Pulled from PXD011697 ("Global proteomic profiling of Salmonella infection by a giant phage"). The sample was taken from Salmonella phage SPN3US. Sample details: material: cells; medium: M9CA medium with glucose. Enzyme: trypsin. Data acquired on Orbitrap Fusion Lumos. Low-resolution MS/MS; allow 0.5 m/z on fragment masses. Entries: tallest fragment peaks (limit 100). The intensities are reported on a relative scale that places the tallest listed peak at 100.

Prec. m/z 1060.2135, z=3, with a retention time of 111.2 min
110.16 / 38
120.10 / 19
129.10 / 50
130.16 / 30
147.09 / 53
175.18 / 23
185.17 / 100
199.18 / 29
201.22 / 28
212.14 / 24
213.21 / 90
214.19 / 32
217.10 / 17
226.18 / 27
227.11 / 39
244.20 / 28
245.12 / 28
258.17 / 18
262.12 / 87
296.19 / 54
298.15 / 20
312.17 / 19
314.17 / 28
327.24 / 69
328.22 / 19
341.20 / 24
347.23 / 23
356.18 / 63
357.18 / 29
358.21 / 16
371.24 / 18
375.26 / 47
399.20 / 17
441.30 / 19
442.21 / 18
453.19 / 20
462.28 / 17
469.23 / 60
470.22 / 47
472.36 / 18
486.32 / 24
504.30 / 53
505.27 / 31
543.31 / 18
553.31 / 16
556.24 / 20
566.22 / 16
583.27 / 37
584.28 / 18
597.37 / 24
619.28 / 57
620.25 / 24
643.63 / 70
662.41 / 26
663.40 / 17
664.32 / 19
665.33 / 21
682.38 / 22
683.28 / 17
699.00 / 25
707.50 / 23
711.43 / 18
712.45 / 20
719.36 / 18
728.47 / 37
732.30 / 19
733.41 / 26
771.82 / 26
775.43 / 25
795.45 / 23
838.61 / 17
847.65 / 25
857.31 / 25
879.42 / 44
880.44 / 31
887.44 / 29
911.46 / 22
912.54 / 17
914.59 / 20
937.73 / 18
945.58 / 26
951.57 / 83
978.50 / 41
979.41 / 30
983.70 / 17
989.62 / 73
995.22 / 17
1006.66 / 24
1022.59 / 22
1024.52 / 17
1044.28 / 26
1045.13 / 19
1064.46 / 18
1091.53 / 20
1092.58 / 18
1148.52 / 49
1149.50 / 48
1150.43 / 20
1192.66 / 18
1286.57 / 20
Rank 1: LVNPEELKQ(deam)DAIDAVEQHGIVFIDEIDK (tentative); or LVNPEELKQDAIDAVEQ(deam)HGIVFIDEIDK (doubtful)
What each peak is, assuming the first: Imm-H 110.16; Imm-F 120.10; y1-H2O 129.10; y1 147.09; a2 185.17; b2 213.21; y2-NH3 245.12; y2 262.12; b3 327.24; y3 375.26; b8 2+ 462.28; y4 504.30; b5 553.31; y5 619.28; y5 isotope 620.25; b6-H2O 664.32; b6-NH3 665.33; b6 682.38; y12 2+ 707.50; y6 732.30; b7 795.45; y7 879.42; y7 isotope 880.44; y16 2+ 914.59; y25 3+ 951.57; y8 978.50; y8 isotope 979.41; y26 3+ 989.62; y18 2+ 1006.66; a9 1024.52; y9 1091.53; y10 1148.52; y21 2+ 1192.66